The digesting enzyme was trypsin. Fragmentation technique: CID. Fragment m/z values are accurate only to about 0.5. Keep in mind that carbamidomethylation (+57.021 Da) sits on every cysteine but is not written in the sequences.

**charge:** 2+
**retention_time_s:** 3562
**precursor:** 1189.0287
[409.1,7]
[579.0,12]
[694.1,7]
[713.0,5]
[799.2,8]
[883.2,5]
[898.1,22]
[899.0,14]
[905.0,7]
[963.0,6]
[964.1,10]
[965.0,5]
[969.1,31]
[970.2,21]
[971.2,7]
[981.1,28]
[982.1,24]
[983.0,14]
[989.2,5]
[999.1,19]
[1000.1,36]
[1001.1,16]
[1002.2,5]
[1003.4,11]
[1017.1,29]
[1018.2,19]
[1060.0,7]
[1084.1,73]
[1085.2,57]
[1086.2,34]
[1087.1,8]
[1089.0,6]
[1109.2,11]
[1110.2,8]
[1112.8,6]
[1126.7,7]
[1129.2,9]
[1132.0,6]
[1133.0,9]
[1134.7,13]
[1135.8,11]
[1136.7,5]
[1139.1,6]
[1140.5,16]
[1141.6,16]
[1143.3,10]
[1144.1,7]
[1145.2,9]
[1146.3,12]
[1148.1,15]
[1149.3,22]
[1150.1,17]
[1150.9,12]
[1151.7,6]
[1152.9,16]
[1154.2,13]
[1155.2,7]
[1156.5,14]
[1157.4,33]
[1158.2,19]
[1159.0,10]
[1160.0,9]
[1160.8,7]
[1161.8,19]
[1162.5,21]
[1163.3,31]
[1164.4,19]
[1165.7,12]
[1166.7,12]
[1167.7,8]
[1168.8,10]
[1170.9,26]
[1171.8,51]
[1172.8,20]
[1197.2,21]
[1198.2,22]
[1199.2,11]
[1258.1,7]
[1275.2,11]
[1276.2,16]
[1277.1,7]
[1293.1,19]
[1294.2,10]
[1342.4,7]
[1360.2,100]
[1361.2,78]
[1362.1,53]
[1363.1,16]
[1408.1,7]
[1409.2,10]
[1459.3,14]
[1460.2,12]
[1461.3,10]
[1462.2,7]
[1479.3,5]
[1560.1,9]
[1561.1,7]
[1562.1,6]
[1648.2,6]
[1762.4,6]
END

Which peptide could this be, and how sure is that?
EEIDENSTVYIDAGM[Oxidation]DGLAYR
Reliability: firm, 99%

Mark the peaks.
y3 409.1
y5 579.0
y6 694.1
y8 898.1
y9 969.1
y10 1084.1
y11 1197.2
y12 1360.2
y13 1459.3
y18²⁺ 1003.4
b9 1017.1
b13 1479.3
y12-H2O 1342.4
b6-NH3 713.0
b9-H2O 999.1
b9-NH3 1000.1
b11-NH3 1276.2
a9 989.2
y8 M+1 899.0
y9 M+1 970.2
b9-NH3 M+1 1001.1
b9 M+1 1018.2
y10 M+1 1085.2
b11-NH3 M+1 1277.1
y12 M+1 1361.2
y13 M+1 1460.2

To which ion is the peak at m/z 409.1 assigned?
The ion observed at m/z 409.1 is y3. It represents the last 3 residues (AYR), charge 1+.